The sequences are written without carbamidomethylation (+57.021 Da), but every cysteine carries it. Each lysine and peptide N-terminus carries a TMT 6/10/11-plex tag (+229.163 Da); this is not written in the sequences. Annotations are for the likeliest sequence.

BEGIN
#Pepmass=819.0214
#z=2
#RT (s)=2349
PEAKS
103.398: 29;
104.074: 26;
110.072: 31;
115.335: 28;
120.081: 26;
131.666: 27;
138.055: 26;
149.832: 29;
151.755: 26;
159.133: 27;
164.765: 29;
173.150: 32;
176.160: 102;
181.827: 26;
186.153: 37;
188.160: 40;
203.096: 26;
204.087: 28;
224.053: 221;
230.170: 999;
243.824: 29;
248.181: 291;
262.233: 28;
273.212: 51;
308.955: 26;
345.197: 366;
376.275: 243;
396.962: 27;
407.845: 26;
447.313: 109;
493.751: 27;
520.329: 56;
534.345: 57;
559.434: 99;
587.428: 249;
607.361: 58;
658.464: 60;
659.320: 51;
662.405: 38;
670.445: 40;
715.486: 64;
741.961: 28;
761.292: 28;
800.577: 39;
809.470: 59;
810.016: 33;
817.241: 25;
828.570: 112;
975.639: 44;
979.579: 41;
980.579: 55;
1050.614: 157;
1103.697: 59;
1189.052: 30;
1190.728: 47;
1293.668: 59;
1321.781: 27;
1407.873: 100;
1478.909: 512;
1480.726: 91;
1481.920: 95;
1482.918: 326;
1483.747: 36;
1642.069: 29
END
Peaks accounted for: y1+ +K = 376.275 | y2+ +A = 447.313 | y3+ +S = 534.345 | y4+ +Q = 662.405 | y5+ +F = 809.470 | y7+ +GI = 979.579 | y8+ +A = 1050.614 | b1+ +K = 587.428 | b2+ +A = 658.464 | b3+ +G = 715.486 | b4+ +I = 828.570 | b5+ +F = 975.639 | b6+ +Q = 1103.697 | b7+ +S = 1190.728 | a1+ = 559.434 | a4+ = 800.577 | prec-H2O++ = 810.016 | Imm-F = 120.081 | whole tag = 230.170
Top candidate: KAGIFQSAK (99%)
Molecular formula: C67[13C]12H132N15[15N]3O18
Monoisotopic mass: 1636.0281 Da
Precursor mass error: +0.1 ppm
Explained intensity: 43%
Bonds covered: 8 of 8
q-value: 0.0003
Taxon: Mus musculus
Measured neutral mass: 1636.028 Da
Order not shown by the fragments: none

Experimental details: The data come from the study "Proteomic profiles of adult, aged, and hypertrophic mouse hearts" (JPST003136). Organism: Mus musculus. Recorded for this sample: strain: C57BL/6J; material: heart left ventricle. Protease used: trypsin. Run on Q Exactive, fragmented with HCD.